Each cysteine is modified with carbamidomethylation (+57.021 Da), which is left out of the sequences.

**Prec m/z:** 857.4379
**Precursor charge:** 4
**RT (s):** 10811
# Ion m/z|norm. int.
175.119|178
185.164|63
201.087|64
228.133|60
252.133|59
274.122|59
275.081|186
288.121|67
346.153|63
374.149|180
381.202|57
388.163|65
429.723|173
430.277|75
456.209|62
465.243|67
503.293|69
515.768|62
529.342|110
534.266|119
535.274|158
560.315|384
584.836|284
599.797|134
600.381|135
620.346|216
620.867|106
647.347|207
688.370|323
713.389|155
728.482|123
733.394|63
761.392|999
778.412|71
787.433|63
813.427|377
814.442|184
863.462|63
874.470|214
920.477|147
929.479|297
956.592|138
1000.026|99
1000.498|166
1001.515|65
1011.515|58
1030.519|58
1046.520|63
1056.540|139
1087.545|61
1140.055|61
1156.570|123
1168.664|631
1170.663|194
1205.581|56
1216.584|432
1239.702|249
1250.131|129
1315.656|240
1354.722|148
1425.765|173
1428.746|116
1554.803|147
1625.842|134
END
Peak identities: no assignments
Putative IDs: unassigned
Neutral mass: 3425.722 Da

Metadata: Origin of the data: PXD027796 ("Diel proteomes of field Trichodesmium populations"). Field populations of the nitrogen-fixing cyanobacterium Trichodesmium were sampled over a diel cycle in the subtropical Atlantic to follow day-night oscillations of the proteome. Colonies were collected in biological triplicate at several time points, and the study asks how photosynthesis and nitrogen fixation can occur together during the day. The sample: organism: Trichodesmium; material: colonies of mixed morphology; setting: open ocean surface, subtropical Atlantic; extract: SDS protein extract, tryptic digest. Peptides were generated by digestion with trypsin. MS/MS acquired on Q Exactive HF.